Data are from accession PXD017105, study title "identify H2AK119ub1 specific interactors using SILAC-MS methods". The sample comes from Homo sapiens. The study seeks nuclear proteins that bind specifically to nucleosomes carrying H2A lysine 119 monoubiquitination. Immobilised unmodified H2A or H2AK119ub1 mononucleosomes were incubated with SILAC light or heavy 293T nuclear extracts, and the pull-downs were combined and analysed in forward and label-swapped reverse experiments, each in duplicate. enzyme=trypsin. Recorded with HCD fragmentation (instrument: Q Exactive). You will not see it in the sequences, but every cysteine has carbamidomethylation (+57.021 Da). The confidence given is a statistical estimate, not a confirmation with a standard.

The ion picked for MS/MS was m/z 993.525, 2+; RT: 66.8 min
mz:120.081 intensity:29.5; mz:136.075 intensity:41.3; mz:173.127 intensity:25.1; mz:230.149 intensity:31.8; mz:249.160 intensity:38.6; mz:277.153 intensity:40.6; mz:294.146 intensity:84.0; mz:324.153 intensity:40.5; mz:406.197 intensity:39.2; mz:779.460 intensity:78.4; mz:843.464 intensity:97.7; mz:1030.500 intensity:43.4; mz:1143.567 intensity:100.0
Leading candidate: LYELLTHCIPPEIIM(ox)K - probable
Modified residues: oxidation on M15 | Formula: C91H148N20O25S2 | Calculated monoisotopic mass: 1985.0366 Da | Matched intensity: 92% | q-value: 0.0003 | Source protein: Replication factor C subunit 3 (RFC3, P40938) | Observed mass: 1985.035 Da
Fragment annotation:
294.146 y_2
843.464 y_7
277.153 b_2
406.197 b_3
1030.500 b_8
1143.567 b_9
230.149 y_2-CH4SO
779.460 y_7-CH4SO
249.160 a_2
324.153 internal PPE
136.075 immonium Y